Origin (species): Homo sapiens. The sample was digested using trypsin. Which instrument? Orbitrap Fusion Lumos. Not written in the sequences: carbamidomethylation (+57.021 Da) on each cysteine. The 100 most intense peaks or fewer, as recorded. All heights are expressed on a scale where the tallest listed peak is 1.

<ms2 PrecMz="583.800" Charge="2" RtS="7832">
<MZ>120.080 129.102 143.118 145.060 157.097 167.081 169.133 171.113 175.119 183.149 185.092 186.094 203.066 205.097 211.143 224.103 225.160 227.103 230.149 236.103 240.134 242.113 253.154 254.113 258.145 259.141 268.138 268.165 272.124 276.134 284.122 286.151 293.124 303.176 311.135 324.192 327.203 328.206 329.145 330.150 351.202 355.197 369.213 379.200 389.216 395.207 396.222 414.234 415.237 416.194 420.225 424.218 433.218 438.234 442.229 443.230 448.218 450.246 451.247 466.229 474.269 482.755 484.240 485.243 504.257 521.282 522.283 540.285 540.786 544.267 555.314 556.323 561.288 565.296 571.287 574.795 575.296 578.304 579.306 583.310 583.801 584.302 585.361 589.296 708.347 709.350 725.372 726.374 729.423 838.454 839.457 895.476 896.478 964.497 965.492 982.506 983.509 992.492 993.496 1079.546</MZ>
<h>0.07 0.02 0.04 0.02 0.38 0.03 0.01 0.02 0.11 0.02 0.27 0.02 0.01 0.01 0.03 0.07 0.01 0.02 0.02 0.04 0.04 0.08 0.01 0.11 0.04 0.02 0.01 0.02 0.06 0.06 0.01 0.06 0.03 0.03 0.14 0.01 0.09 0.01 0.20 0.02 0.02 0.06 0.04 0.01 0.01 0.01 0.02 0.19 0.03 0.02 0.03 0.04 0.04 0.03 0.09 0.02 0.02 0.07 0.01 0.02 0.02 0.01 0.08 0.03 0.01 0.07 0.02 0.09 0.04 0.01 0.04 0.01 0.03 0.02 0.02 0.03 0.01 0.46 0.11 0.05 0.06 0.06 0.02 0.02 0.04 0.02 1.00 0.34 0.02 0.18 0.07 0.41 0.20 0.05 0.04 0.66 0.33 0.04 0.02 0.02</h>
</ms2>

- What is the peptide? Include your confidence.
  SPSGIFGAFQR, probability 99%

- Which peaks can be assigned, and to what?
  imm F = 120.080, int(GI-CO) = 143.118, int(SG) = 145.060, a_2 = 157.097, b_2-H2O = 167.081, int(GI) = 171.113, y_1 = 175.119, b_2 = 185.092, b_2 isotope = 186.094, int(FG) = 205.097, int(PSG-H2O) = 224.103, int(SGI-H2O) = 240.134, int(PSG) = 242.113, b_3-H2O = 254.113, int(SGI) = 258.145, b_3 = 272.124, int(FQ) = 276.134, y_2-NH3 = 286.151, y_2 = 303.176, b_4-H2O = 311.135, b_4 = 329.145, b_4 isotope = 330.150, int(PSGI) = 355.197, int(IFGA) = 389.216, a_5 = 414.234, a_5 isotope = 415.237, b_5-H2O = 424.218, y_3-NH3 = 433.218, b_5 = 442.229, b_5 isotope = 443.230, y_3 = 450.246, y_3 isotope = 451.247, y_9-H2O²⁺ = 482.755, y_4-NH3 = 504.257, y_4 = 521.282, y_4 isotope = 522.283, y_10²⁺ = 540.285, y_10²⁺ isotope = 540.786, b_6-H2O = 571.287, p-H2O²⁺ = 574.795, p-H2O²⁺ isotope = 575.296, y_5 = 578.304, y_5 isotope = 579.306, p²⁺ = 583.801, p²⁺ isotope = 584.302, b_6 = 589.296, y_6-NH3 = 708.347, y_6-NH3 isotope = 709.350, y_6 = 725.372, y_6 isotope = 726.374, y_7 = 838.454, y_7 isotope = 839.457, y_8 = 895.476, y_8 isotope = 896.478, y_9-H2O = 964.497, y_9-H2O isotope = 965.492, y_9 = 982.506, y_9 isotope = 983.509